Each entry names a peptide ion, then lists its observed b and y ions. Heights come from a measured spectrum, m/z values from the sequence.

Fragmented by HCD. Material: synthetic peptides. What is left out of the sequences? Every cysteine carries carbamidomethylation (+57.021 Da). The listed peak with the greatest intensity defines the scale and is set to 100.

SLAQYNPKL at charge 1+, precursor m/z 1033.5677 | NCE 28
201.123 20 b2
260.197 20 y2
272.160 15 b3
357.250 100 y3
400.219 49 b4
471.293 75 y4
563.282 42 b5
634.356 55 y5
677.325 57 b6
762.414 20 y6
774.378 9 b7
833.452 31 y7
902.473 10 b8

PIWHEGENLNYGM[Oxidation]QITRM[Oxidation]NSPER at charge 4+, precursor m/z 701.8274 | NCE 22
211.144 3 b2
425.198 3 b7++
482.220 17 b8++
503.740 4 y8++
538.762 18 b9++
538.917 5 y13+++
560.282 3 y9++
576.931 5 y14+++
595.783 20 b10++
614.626 4 y15+++
624.312 4 y10++
663.325 5 b5
677.315 9 b11++
697.829 100 y11++
726.340 39 y12++
807.872 28 y13++
849.389 2 b7
864.893 29 y14++
865.389 32 y21+++
921.435 3 y15++
963.432 8 b8
1076.516 4 b9
1190.559 3 b10

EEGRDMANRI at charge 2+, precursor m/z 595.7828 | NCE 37
402.246 27 y3
466.740 91 y8++
472.215 30 b4
473.283 46 y4
530.235 100 b9++
531.261 29 y9++
604.324 83 y5
719.350 79 y6
903.362 45 b8

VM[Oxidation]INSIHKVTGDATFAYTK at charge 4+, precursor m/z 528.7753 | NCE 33
147.113 40 y1
247.111 57 b2
248.160 61 y2
315.168 19 y5++
360.195 10 b3
365.692 3 y6++
411.224 51 y3
437.896 2 b12+++
458.724 8 y8++
470.258 3 b8++
474.238 7 b4
480.249 3 y13+++
482.261 99 y4
519.792 3 b9++
570.316 3 b10++
587.293 2 y11++
598.826 4 b11++
629.329 100 y5
656.340 11 b12++
691.858 4 b13++
719.870 13 y13++
730.377 30 y6
742.382 8 b14++
801.414 10 y7
811.413 8 b7
876.949 3 y16++
939.508 3 b8
973.463 3 y9
1074.510 7 y10
1173.579 3 y11

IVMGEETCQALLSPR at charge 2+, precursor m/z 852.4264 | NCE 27
175.119 12 y1
213.160 64 b2
272.172 42 y2
359.204 100 y3
472.288 41 y4
585.372 21 y5
656.409 26 y6
746.350 44 y13++
944.498 35 y8
1045.546 64 y9
1119.481 21 b10
1174.589 41 y10
1232.565 16 b11
1303.631 18 y11
1360.653 68 y12
1491.693 55 y13

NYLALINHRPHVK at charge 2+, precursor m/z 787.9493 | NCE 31
147.113 6 y1
246.181 9 y2
278.114 98 b2
383.240 5 y3
391.198 100 b3
444.252 5 y7++
462.235 62 b4
480.293 45 y4
500.794 6 y8++
557.336 16 y9++
575.319 26 b5
592.854 28 y10++
636.394 26 y5
649.396 35 y11++
665.362 28 b11++
688.403 5 b6
714.897 18 b12++
730.928 10 y12++
773.453 37 y6
887.496 96 y7
939.505 8 b8
1000.580 79 y8
1095.606 25 b9
1113.664 66 y9
1184.701 89 y10
1297.785 37 y11
1329.717 5 b11